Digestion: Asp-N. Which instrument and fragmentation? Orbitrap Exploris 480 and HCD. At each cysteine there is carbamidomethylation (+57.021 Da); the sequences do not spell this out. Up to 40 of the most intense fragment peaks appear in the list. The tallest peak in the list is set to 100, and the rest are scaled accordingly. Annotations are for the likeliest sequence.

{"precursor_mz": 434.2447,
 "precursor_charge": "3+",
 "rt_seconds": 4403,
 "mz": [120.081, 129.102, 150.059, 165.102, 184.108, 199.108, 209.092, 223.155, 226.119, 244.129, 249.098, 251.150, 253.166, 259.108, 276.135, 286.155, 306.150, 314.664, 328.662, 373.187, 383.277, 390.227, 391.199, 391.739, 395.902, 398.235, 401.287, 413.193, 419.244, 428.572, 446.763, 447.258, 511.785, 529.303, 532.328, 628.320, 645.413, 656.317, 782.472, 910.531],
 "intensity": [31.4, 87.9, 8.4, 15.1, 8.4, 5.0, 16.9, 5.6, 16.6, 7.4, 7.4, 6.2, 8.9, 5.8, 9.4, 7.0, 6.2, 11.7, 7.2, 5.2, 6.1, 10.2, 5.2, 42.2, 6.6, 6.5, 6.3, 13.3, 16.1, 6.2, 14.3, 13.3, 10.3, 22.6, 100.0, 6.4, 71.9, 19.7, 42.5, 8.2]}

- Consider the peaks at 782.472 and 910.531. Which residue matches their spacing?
  Peak-to-peak difference 128.059; matches glutamine (Q), residue mass 128.059.

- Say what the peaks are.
  150.059: y1+
419.244: y3+
532.328: y4+
645.413: y5+
782.472: y6+
391.739: y6++
910.531: y7+
529.303: y8++
395.902: y9+++
244.129: b2+
391.199: b3+
656.317: b5+
328.662: b5++
447.258: y7-NH3++
226.119: b2-H2O+
373.187: b3-H2O+
628.320: a5+
428.572: precursor-NH3+++
223.155: int(HI-CO)
251.150: int(HI)
276.135: int(FQ)
383.277: int(ILR)
413.193: int(FQH)
120.081: F immonium

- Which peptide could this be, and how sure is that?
  - DKFQHILRIM 0.99